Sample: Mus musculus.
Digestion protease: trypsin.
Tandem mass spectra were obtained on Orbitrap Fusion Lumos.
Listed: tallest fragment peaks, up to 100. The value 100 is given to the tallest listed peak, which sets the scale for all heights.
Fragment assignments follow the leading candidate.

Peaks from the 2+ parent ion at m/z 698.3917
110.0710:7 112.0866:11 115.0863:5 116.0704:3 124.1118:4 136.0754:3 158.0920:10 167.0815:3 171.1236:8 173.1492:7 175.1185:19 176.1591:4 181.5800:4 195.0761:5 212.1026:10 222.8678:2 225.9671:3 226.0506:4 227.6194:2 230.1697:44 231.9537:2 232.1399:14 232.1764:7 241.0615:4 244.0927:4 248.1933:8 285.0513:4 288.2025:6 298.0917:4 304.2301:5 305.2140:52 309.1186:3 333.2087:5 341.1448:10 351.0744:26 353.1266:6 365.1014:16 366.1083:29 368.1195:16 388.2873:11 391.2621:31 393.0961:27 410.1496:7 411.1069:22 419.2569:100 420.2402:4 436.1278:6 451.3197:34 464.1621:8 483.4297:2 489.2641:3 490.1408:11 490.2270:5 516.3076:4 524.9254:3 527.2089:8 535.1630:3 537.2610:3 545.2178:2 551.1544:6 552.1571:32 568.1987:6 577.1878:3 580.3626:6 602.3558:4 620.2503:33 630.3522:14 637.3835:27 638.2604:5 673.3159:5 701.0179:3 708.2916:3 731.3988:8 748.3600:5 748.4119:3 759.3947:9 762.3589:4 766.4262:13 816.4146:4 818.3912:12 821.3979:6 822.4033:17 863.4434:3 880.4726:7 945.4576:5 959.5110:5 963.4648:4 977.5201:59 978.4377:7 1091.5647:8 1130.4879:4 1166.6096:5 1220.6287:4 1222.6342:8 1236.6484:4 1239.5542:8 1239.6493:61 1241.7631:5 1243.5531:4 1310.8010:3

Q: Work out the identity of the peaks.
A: y1 = 451.3197; y2 = 580.3626; y3 = 637.3835; y4 = 766.4262; y5 = 880.4726; y6 = 977.5201; y6++ = 489.2641; b1 = 419.2569; b2 = 516.3076; b3 = 630.3522; b4 = 759.3947; b5 = 816.4146; b6 = 945.4576; y4-H2O = 748.4119; y5-NH3 = 863.4434; y6-H2O = 959.5110; a1 = 391.2621; a3 = 602.3558; a4 = 731.3988; internal PNE = 341.1448; internal PNEGE = 527.2089; intact tag = 305.2140

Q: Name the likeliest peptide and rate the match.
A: [TMTpro]-NPNEGEK[TMTpro]
Probability: 99%

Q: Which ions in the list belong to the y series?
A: y1, y2, y3, y4, y5 and y6.